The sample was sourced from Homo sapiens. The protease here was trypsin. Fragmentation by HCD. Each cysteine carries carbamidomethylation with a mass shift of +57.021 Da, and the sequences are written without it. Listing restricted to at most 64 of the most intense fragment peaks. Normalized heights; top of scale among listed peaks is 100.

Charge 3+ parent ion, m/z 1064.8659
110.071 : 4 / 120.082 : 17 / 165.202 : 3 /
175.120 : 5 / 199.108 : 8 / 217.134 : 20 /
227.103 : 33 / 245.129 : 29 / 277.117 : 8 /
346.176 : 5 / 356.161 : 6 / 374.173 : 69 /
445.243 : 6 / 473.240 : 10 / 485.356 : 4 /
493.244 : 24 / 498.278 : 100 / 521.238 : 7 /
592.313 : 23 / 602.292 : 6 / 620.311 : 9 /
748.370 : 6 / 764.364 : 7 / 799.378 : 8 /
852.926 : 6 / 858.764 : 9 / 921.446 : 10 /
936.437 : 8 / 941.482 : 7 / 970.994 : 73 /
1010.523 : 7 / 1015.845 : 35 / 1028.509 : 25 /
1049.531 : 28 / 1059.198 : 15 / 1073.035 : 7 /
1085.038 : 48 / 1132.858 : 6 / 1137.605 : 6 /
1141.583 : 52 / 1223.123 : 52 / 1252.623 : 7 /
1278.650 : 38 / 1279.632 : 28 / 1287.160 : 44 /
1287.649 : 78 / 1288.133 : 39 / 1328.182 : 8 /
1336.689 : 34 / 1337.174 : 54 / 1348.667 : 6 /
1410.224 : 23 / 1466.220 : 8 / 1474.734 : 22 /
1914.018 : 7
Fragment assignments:
m/z 175.120: y1
m/z 498.278: y4
m/z 799.378: y6
m/z 936.437: y7
m/z 1049.531: y8
m/z 852.926: y14^2+
m/z 921.446: y15^2+
m/z 970.994: y16^2+
m/z 1028.509: y17^2+
m/z 1085.038: y18^2+
m/z 1141.583: y19^2+
m/z 1223.123: y20^2+
m/z 1287.160: y21^2+
m/z 1336.689: y22^2+
m/z 1410.224: y23^2+
m/z 1474.734: y24^2+
m/z 1015.845: y25^3+
m/z 245.129: b2
m/z 374.173: b3
m/z 521.238: b4
m/z 620.311: b5
m/z 748.370: b6
m/z 1137.605: b9
m/z 1252.623: b10
m/z 1466.220: b24^2+
m/z 1278.650: y21-NH3^2+
m/z 1328.182: y22-NH3^2+
m/z 356.161: b3-H2O
m/z 602.292: b5-H2O
m/z 217.134: a2
m/z 346.176: a3
m/z 493.244: a4
m/z 592.313: a5
m/z 1059.198: parent-NH3^3+
m/z 199.108: internal PE-CO
m/z 227.103: internal PE
m/z 277.117: internal EF
m/z 473.240: internal PEFV
m/z 764.364: internal PEFVQY
m/z 110.071: imm H
m/z 120.082: imm F
Best hit: FPEFVQYLLDVHRPVGMDIHWDHVSR - 0.99
Chemical formula: C148H214N40O38S | Error: -0.1 ppm | Intensity explained: 78% | Protein: Carbohydrate sulfotransferase 8 (CHST8, Q9H2A9) | Organism: Homo sapiens